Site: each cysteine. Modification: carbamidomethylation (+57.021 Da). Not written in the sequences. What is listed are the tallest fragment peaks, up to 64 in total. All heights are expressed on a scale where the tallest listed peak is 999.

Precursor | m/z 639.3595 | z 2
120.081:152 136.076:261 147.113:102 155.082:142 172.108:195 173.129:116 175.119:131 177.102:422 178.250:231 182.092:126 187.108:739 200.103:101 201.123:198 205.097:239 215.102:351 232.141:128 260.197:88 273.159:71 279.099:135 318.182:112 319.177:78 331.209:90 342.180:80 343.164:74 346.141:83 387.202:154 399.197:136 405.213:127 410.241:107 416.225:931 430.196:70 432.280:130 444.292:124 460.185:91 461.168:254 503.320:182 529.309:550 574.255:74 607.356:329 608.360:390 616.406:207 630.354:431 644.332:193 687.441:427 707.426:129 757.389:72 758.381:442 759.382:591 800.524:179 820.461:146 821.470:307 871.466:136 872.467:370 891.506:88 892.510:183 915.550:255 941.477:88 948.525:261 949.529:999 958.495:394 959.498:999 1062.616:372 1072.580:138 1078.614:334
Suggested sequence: QAYDLALATALK
Probability correct: 0.99
Assignments:
m/z 136.076: immonium Y
m/z 147.113: y_1
m/z 172.108: a_2
m/z 182.092: b_2-H2O
m/z 200.103: b_2
m/z 260.197: y_2
m/z 346.141: b_3-NH3
m/z 432.280: y_4
m/z 460.185: b_4-H2O
m/z 461.168: b_4-NH3
m/z 503.320: y_5
m/z 574.255: b_5-NH3
m/z 616.406: y_6
m/z 630.354: p-H2O++
m/z 687.441: y_7
m/z 757.389: b_7-H2O
m/z 800.524: y_8
m/z 915.550: y_9
m/z 1078.614: y_10
Probably co-isolated: GFISLNDIPSGR, charge 2, m/z 638.33; its peaks: y_1 175.119, b_2 205.097, y_2 232.141, b_3 318.182, b_4 405.213, y_4 416.225, y_5 529.309, y_6 644.332, y_7 758.381, y_8 871.466, y_9 958.495

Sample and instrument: Source organism: Moorella thermoacetica ATCC 39073. Sample conditions: strain: ATCC 39073. Proteolysis: trypsin. Fragmentation by HCD; spectra measured on Orbitrap Fusion Lumos.